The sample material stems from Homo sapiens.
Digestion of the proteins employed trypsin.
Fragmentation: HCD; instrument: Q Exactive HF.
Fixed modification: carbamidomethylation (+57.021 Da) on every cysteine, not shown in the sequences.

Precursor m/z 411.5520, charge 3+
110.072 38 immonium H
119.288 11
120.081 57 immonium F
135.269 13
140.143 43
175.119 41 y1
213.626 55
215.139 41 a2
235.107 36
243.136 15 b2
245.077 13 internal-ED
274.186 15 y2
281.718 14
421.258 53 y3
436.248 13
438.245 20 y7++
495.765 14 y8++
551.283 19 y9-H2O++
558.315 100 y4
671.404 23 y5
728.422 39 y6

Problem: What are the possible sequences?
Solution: IEDFGLHFVR [99%]

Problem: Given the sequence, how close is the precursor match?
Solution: Theory gives m/z 411.5523; the error is then -0.6 ppm.

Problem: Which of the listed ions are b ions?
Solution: b2.

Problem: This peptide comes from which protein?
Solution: Inositol polyphosphate 5-phosphatase K (INPP5K, Q9BT40), residues 197 to 206.

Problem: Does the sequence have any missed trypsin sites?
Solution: There are none.